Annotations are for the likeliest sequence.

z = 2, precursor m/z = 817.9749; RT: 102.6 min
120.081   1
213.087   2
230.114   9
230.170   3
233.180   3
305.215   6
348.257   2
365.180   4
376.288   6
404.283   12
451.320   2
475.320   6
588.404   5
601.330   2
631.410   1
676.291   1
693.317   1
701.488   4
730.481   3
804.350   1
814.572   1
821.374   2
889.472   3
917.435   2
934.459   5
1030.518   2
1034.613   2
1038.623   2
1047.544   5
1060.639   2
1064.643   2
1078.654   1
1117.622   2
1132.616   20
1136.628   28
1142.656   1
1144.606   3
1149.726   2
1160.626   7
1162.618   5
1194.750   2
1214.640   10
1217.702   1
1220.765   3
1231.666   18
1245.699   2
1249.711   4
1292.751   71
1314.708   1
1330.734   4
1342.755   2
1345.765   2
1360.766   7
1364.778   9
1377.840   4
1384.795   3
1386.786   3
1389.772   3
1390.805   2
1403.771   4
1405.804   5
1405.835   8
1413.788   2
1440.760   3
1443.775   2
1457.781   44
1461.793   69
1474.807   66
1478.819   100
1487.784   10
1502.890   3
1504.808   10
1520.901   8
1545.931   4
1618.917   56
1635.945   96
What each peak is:
230.114,y2
693.317,y6
821.374,y7
934.459,y8
1047.544,y9
1160.626,y10
1231.666,y11
404.283,b1
475.320,b2
588.404,b3
701.488,b4
814.572,b5
1292.751,b9
1405.835,b10
1502.890,b11
213.087,y2-NH3
676.291,y6-NH3
804.350,y7-NH3
917.435,y8-NH3
1030.518,y9-NH3
1214.640,y11-NH3
376.288,a1
1377.840,a10
305.215,intact tag
Top hit: [TMTpro]-VALILQNVDLPN plus a sodium ion in place of a proton (+21.982 Da), site not determined [0.90]
Protein match: 1,4-alpha-glucan branching enzyme (Gbe1, A0A0G2JTB2)
Neutral mass: 1633.935 Da

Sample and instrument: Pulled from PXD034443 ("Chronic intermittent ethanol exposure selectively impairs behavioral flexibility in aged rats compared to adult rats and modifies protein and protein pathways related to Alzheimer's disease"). Taxon: Rattus norvegicus. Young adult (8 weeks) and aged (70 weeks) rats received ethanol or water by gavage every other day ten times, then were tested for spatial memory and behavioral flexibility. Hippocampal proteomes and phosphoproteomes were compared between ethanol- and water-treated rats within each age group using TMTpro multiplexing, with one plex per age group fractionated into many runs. Recorded for this sample: material: hippocampus; time: aged (70 weeks old at start); tmt mix: ethanol gavage and water gavage rats; fraction: 13. The digest was prepared with trypsin. Instrument for these spectra: Q Exactive HF.